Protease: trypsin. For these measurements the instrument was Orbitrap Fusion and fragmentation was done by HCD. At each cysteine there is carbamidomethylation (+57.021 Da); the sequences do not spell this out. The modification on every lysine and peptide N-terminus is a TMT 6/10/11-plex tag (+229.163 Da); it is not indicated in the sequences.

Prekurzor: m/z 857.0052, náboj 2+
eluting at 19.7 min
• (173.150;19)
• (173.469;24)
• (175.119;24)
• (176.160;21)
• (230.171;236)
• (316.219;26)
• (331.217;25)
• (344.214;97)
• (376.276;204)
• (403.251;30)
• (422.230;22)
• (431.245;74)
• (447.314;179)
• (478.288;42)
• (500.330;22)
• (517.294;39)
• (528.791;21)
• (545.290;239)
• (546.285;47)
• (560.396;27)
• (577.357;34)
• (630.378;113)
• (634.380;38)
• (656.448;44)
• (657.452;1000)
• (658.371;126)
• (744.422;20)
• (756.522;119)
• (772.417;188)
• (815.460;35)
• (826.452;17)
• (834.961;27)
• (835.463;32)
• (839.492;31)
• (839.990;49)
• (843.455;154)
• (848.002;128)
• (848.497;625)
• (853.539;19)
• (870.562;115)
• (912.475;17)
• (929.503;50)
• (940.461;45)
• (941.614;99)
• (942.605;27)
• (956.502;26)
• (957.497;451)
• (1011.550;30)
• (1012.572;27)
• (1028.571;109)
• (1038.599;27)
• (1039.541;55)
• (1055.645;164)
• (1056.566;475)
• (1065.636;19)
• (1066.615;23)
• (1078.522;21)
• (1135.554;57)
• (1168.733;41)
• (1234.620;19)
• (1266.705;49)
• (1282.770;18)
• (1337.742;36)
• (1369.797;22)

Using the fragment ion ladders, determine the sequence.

Precursor: m/z 857.0052; charge: 2+; neutral mass: 1711.996 Da.

The y series goes from the C-terminus, and its starting value is water plus a proton (19.018):
y1 376.276: +357.258 = K(+229.16)
y2 447.314: +71.038 = A
y3 560.396: +113.082 = L/I
y4 657.452: +97.056 = P
y5 756.522: +99.070 = V
y6 870.562: +114.040 = N
y8 1055.645: +185.083 = possibly A + N, or G + Q (order not shown)
y9 1168.733: +113.088 = L/I
y10 1282.770: +114.037 = N
y11 1369.797: +87.027 = S
End of the y ladder to MH+: 343.21 = N with the terminal +229.16

Start at 1.007 (a proton) and follow the b series from the N-terminus:
b1 344.214: +343.207 = N with the terminal +229.16
b2 431.245: +87.031 = S
b3 545.290: +114.045 = N
b4 658.371: +113.081 = L/I
b5 772.417: +114.046 = N
b6 843.455: +71.038 = A
b7 957.497: +114.042 = N
b8 1056.566: +99.069 = V
b10 1266.705: +210.139 = possibly L/I + P (order not shown)
b11 1337.742: +71.037 = A
Delta (MH+ - H2O - last b): 357.25 = K(+229.16)

It matches NSNINANVPLAK, which is 1711.999 Da by calculation. The steps do not tell L from I, so the letters chosen there are not shown by the ladders.

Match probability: 99%
Identified fragments: 230.17 cleaved tag | 316.22 a1 | 344.21 b1 | 376.28 y1 | 403.25 a2 | 431.25 b2 | 447.31 y2 | 517.29 a3 | 545.29 b3 | 560.40 y3 | 630.38 a4 | 657.45 y4 | 658.37 b4 | 744.42 a5 | 756.52 y5 | 772.42 b5 | 815.46 a6 | 843.46 b6 | 848.00 precursor-H2O 2+ | 848.50 precursor-NH3 2+ | 853.54 y6-NH3 | 870.56 y6 | 929.50 a7 | 957.50 b7 | 1028.57 a8 | 1039.54 b8-NH3 | 1055.65 y8 | 1056.57 b8 | 1168.73 y9 | 1266.71 b10 | 1282.77 y10 | 1337.74 b11 | 1369.80 y11